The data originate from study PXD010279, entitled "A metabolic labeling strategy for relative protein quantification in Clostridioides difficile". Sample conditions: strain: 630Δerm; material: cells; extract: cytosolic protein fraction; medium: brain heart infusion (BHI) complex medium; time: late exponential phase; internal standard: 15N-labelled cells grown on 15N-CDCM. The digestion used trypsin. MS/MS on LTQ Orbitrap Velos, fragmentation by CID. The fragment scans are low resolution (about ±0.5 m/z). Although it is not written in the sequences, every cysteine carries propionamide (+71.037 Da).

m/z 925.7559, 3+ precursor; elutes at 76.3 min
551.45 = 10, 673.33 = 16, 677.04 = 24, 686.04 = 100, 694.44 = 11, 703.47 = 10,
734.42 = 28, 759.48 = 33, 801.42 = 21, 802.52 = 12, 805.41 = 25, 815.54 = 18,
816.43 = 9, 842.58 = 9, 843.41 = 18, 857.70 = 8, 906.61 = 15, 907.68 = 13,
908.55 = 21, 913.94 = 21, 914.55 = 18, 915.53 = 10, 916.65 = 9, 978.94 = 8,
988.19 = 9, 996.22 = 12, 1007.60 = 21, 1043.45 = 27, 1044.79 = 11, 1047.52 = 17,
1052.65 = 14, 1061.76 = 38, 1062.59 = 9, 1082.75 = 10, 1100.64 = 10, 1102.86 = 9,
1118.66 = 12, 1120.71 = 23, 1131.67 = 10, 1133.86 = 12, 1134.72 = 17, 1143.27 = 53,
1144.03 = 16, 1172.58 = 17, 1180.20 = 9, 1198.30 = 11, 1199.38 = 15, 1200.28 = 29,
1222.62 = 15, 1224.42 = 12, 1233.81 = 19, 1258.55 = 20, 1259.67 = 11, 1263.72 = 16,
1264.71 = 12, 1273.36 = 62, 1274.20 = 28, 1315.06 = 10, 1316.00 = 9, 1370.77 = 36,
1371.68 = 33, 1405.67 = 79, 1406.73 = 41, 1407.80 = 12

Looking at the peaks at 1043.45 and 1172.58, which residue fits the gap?
Measured gap 129.13 versus residue mass 129.04: a match to glutamate (E).

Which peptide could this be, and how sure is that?
TEFLYMDRDSFPTEEIQYEAYK
Match confidence: very high

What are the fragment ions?
y5+ (673.33) | y11++ (686.04) | b11++ (703.47) | y12++ (759.48) | y6+ (801.42) | y7+ (914.55) | y7+ isotope (915.53) | b16++ (988.19) | y16++ (996.22) | y8+ (1043.45) | y17++ (1061.76) | y18++ (1143.27) | y9+ (1172.58) | b19++ (1198.30) | b20++ (1233.81) | b10+ (1258.55) | b10+ isotope (1259.67) | y20++ (1273.36) | b21++ (1315.06) | y11+ (1370.77) | y11+ isotope (1371.68) | b11+ (1405.67) | b11+ isotope (1406.73)

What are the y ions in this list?
y5, y6, y7, y8, y9, y11, y12, y16, y17, y18 and y20.

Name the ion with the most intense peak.
The signal at m/z 686.04 is annotated y11++: the last 11 residues (PTEEIQYEAYK), charge 2+.